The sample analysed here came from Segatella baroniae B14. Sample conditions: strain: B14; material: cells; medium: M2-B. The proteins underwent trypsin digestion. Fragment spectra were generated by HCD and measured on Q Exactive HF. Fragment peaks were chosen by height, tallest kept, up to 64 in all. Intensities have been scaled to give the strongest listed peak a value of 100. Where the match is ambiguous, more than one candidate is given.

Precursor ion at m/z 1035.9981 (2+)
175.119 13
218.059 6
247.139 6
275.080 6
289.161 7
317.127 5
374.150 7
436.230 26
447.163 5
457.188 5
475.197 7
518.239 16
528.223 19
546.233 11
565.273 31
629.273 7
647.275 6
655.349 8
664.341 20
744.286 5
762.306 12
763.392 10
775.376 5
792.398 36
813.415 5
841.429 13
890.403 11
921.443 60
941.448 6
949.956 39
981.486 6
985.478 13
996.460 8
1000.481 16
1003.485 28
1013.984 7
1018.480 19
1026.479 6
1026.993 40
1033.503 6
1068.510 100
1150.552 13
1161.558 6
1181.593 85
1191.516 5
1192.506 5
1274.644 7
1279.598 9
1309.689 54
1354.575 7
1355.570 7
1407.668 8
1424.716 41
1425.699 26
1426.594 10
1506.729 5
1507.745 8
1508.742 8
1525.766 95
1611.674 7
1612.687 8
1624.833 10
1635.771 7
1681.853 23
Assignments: 175.119 is y1 +R, 289.161 is y2 +N, 436.230 is y3 +F, 565.273 is y4 +E, 664.341 is y5 +V, 792.398 is y6 +Q, 921.443 is y7 +E, 1068.510 is y8 +F, 1181.593 is y9 +L, 1309.689 is y10 +K, 655.349 is y10^2+, 1424.716 is y11 +D, 1525.766 is y12 +T, 763.392 is y12^2+, 1624.833 is y13 +V, 1681.853 is y14 +G, 841.429 is y14^2+, 949.956 is y16^2+ +GC(cam), 1000.481 is y17^2+ +T, 447.163 is b5, 546.233 is b6 +V, 647.275 is b7 +T, 762.306 is b8 +D, 890.403 is b9 +K, 1003.485 is b10 +L, 1150.552 is b11 +F, 1279.598 is b12 +E, 1407.668 is b13 +Q, 1506.729 is b14 +V, 1635.771 is b15 +E, 775.376 is y6-17, 1507.745 is y12-18, 1508.742 is y12-17, 941.448 is y16-17^2+, 528.223 is b6-18, 629.273 is b7-18, 985.478 is b10-18, 518.239 is a6, 1026.993 is parent-18^2+, 218.059 is internal GC(cam), 275.080 is internal GC(cam)G, 317.127 is internal C(cam)GV, 374.150 is internal GC(cam)GV
Suggested sequence: ATGC(cam)GVTDKLFEQVEFNR, 0.99
Monoisotopic mass: 2069.9840 Da | Precursor error: -1.2 ppm | Bonds covered: 16 of 17 | Protein match: Putative immunoreactive 43 kDa antigen PG32 (PBR_2501, D8DZE1) | Residues: 351-368 | Species: Segatella baroniae | Observed mass: 2069.982 Da